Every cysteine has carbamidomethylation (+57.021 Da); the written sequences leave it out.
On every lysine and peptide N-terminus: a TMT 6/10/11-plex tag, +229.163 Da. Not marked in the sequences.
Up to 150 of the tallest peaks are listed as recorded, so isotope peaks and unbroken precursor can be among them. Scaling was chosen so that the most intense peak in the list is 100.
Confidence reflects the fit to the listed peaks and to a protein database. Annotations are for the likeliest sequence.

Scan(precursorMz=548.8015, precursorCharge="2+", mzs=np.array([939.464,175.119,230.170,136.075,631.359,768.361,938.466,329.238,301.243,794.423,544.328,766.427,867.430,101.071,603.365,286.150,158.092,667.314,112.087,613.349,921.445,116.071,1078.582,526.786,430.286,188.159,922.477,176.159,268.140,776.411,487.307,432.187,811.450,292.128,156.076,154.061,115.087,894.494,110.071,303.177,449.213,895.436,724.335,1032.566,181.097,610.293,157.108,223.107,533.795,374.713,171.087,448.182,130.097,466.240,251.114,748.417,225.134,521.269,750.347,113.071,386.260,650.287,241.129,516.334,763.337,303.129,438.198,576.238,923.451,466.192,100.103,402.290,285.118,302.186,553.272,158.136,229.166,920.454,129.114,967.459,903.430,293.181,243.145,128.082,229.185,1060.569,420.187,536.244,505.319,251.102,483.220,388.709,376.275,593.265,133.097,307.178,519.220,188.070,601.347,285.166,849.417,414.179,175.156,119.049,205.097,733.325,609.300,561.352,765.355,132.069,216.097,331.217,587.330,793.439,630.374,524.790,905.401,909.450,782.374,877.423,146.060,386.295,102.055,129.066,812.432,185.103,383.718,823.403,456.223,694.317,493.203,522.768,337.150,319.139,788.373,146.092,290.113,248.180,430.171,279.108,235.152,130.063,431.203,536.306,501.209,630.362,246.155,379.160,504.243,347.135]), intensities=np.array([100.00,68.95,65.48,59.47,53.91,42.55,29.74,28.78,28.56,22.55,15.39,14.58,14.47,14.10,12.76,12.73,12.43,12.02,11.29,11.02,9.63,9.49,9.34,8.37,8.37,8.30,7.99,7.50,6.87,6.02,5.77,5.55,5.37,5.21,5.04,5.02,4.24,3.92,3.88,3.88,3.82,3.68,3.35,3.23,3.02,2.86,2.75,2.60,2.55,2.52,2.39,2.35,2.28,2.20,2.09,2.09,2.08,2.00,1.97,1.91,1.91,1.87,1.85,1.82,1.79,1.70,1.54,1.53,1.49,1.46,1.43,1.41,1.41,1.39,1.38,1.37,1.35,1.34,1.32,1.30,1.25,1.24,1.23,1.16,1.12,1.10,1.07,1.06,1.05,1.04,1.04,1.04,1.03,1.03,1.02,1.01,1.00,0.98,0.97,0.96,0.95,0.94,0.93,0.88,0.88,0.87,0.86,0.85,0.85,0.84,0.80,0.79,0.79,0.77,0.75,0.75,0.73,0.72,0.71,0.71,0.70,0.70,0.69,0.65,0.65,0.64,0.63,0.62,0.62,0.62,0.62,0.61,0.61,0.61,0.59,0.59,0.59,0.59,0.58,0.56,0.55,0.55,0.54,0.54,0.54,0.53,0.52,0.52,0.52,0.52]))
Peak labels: 101.071: immonium Q | 112.087: immonium R-NH3 | 129.114: immonium R | 136.075: immonium Y | 157.108: y1-H2O | 158.092: y1-NH3 | 175.119: y1 | 216.097: internal-TGG | 223.107: internal-SY-CO | 230.170: tag ion | 251.102: internal-SY | 285.166: y2-H2O | 286.150: y2-NH3 | 292.128: internal-YQ | 301.243: a1 | 303.129: internal-TGGS | 303.177: y2 | 329.238: b1 | 379.160: internal-SYQ | 402.290: a2 | 430.286: b2 | 449.213: y3-NH3 | 466.240: y3 | 487.307: b3 | 516.334: a4 | 536.244: y4-NH3 | 544.328: b4 | 553.272: y4 | 593.265: y5-NH3 | 603.365: a5 | 610.293: y5 | 613.349: b5-H2O | 631.359: b5 | 650.287: y6-NH3 | 667.314: y6 | 750.347: y7-H2O | 766.427: a6 | 768.361: y7 | 776.411: b6-H2O | 794.423: b6 | 922.477: b7
Interpretation: VTGGSYQR (prob. 0.99)
Mods: only the fixed ones
Calculated mass: 1095.5876 Da
Precursor error: +0.8 ppm
Source protein: Dystroglycan 1 (NEMVEDRAFT_v1g244701, A7SEJ5)
Position in protein: 533-540
Protein's organism: Nematostella vectensis
Measured neutral mass: 1095.588 Da
Stretches of unproven order: none

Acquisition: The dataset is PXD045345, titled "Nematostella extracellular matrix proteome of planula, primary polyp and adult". Sample from Nematostella vectensis. Digestion was done with trypsin. MS used: Q Exactive.